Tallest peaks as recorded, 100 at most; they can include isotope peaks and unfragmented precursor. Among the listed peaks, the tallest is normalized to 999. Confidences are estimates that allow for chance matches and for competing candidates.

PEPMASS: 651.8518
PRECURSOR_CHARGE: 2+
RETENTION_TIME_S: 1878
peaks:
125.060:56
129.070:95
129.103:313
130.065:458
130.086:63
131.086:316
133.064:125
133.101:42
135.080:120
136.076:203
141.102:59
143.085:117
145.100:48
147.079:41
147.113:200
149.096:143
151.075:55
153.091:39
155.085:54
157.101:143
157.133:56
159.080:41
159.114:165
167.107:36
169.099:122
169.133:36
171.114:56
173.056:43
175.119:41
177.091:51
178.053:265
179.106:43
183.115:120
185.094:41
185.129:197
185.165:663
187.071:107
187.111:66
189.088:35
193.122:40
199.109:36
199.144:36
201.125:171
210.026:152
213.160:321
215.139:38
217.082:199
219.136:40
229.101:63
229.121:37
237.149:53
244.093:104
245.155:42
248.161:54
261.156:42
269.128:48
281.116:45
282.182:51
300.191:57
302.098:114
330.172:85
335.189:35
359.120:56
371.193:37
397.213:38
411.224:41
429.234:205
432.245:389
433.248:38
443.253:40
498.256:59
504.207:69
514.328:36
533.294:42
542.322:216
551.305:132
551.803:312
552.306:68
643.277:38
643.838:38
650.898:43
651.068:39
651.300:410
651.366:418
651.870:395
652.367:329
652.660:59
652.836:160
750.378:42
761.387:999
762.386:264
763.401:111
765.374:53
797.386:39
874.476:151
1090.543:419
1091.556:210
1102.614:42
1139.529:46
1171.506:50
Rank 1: VISELPMTPSTK (99%)
PTMs: none
Molecular formula: C57H99N13O19S
Precursor mass error: -0.8 ppm
Protein's organism: Dictyostelium discoideum
Order taken from the database: V1-I2, P6-M7
Annotation:
147.113: y1+
248.161: y2+
335.189: y3+
432.245: y4+
533.294: y5+
761.387: y7+
874.476: y8+
1090.543: y10+
213.160: b2+
300.191: b3+
429.234: b4+
542.322: b5+
129.103: y1-H2O+
130.086: y1-NH3+
282.182: b3-H2O+
411.224: b4-H2O+
185.165: a2+
514.328: a5+
443.253: int(ISEL)
433.248: y4+ M+1
762.386: y7+ M+1
1091.556: y10+ M+1

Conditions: The biological material was derived from Dictyostelium discoideum. O-fucosylated proteins of Dictyostelium discoideum slugs were captured by immunoprecipitation with anti-O-Ser-fucose antibodies. Wild-type AX3 was compared with a spy knockout lacking the O-fucosyltransferase, using three biological replicates with three technical replicates each. The sample: strain: AX3; genotype: wild type; treatment: immunoprecipitation with anti-O-Ser-fucose antibody; extract: anti-FOS immunoprecipitate. The peptides result from digestion with trypsin. Fragment spectra were generated by HCD and measured on Q Exactive Plus.